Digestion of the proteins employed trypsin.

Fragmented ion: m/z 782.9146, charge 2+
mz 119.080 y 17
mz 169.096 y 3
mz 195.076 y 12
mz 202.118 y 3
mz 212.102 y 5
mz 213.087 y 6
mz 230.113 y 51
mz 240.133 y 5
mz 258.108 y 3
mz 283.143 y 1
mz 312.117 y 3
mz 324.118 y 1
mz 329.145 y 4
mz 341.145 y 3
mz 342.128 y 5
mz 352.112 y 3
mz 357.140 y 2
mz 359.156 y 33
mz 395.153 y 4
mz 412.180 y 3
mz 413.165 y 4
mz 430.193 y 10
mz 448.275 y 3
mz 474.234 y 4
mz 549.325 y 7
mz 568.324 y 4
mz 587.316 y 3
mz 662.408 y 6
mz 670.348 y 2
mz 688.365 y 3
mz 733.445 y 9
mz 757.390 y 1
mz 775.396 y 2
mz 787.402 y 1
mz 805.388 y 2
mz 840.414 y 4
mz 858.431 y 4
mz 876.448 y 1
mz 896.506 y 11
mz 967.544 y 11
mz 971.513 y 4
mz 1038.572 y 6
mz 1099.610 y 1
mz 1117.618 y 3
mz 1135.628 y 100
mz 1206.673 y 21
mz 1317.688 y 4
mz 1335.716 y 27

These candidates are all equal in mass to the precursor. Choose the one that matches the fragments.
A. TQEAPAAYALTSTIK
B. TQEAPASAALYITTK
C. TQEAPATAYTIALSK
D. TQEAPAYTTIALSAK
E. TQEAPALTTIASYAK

Best fit: A
Ion matches (b and y): 13 for A, 10 for B, 9 for C, 9 for D and 9 for E.

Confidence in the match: 99%
Peak labels: 169.096 [int AP] | 202.118 [a2] | 212.102 [b2-H2O] | 213.087 [b2-NH3] | 230.113 [b2] | 240.133 [int APA] | 258.108 [int QE] | 329.145 [int QEA] | 341.145 [b3-H2O] | 342.128 [b3-NH3] | 359.156 [b3] | 412.180 [b4-H2O] | 413.165 [b4-NH3] | 430.193 [b4] | 448.275 [y4] | 474.234 [int PAAYA] | 549.325 [y5] | 568.324 [y11++] | 587.316 [int PAAYAL] | 662.408 [y6] | 733.445 [y7] | 896.506 [y8] | 967.544 [y9] | 1117.618 [y11-H2O] | 1135.628 [y11] | 1206.673 [y12] | 1335.716 [y13]